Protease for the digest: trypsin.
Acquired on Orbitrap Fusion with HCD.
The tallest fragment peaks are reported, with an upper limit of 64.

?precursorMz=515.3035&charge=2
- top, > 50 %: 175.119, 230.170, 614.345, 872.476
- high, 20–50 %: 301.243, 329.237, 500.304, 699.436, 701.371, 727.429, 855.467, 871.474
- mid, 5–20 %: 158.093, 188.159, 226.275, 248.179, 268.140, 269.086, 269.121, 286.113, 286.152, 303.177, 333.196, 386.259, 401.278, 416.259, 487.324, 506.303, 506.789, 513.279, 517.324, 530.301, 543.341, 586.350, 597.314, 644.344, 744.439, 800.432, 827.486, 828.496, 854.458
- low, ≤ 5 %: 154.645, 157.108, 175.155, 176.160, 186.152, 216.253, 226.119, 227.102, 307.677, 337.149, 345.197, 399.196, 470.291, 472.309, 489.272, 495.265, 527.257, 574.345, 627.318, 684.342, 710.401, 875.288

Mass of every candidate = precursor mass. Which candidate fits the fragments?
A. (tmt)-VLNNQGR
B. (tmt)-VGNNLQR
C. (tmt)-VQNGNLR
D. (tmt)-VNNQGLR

(tmt)-VGNNLQR, labeled B.

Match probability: 99%
Assignments:
614.35 → b4
230.17 → whole tag
175.12 → y1
701.37 → y6
500.30 → b3
727.43 → b5
301.24 → a1
329.24 → b1
699.44 → a5
158.09 → y1-NH3
586.35 → a4
386.26 → b2
286.15 → y2-NH3
506.79 → precursor-NH3(2+)
286.11 → int GNN
303.18 → y2
530.30 → y4
416.26 → y3
513.28 → y4-NH3
597.31 → b4-NH3
644.34 → y5
506.30 → precursor-H2O(2+)
399.20 → int GNNL
627.32 → y5-NH3
472.31 → a3
710.40 → b5-NH3
684.34 → y6-NH3
157.11 → y1-H2O